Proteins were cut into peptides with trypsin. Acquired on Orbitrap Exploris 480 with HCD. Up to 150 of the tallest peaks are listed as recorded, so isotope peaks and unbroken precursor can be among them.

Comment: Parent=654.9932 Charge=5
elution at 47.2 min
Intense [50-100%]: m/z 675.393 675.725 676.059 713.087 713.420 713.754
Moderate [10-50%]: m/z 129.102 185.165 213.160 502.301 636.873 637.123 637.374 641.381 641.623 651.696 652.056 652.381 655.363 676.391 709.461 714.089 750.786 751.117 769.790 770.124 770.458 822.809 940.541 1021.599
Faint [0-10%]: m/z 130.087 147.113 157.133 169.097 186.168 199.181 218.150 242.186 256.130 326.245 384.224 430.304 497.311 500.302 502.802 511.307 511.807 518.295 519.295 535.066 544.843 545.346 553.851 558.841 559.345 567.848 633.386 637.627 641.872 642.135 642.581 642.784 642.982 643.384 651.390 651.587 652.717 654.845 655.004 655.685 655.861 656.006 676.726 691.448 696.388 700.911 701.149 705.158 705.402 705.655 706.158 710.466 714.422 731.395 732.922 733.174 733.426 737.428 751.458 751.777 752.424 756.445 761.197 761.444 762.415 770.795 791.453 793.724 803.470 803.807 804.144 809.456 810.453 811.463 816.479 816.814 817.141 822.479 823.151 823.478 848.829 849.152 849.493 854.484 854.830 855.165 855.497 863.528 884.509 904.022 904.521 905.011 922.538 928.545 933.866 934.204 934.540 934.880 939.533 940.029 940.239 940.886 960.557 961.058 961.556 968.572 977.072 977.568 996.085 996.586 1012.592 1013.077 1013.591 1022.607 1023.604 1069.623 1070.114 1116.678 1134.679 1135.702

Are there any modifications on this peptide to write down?
No, none to report.

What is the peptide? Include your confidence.
VLLKPASPGTGLIAGNTIRAVLEAAGVRDIVAK
Confidence in the match: near certain, 99%

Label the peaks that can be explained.
y1 147.113 | y2 218.150 | y4 430.304 | y10++ 500.302 | y19++ 977.072 | y20++ 1012.592 | y20+++ 675.393 | y21+++ 713.087 | y22+++ 750.786 | y23+++ 769.790 | y24+++ 803.470 | y25+++ 822.479 | y26+++ 854.830 | b2 213.160 | b3 326.245 | b7 709.461 | b9 863.528 | b11 1021.599 | b11++ 511.307 | b12 1134.679 | b12++ 567.848 | y1-H2O 129.102 | y1-NH3 130.087 | b7-H2O 691.448 | b11-H2O++ 502.301 | b12-H2O 1116.678 | b12-H2O++ 558.841 | a2 185.165 | parent-H2O^5 651.390 | parent-NH3^5 651.587 | int. PA 169.097 | int. LK 242.186 | int. PAS 256.130 | int. KPAS 384.224 | a2 M+1 186.168 | b11-H2O++ M+1 502.802 | b11++ M+1 511.807 | b12-H2O++ M+1 559.345 | y20+++ M+1 675.725 | y20+++ M+2 676.059 | y20+++ M+3 676.391 | b7 M+1 710.466 | y21+++ M+1 713.420 | y21+++ M+2 713.754 | y21+++ M+3 714.089 | y22+++ M+1 751.117 | y22+++ M+2 751.458 | y23+++ M+1 770.124 | y23+++ M+2 770.458 | y23+++ M+3 770.795 | y24+++ M+1 803.807 | y24+++ M+2 804.144 | y25+++ M+1 822.809 | y26+++ M+1 855.165 | y26+++ M+2 855.497 | y19++ M+1 977.568 | b11 M+1 1022.607 | b11 M+2 1023.604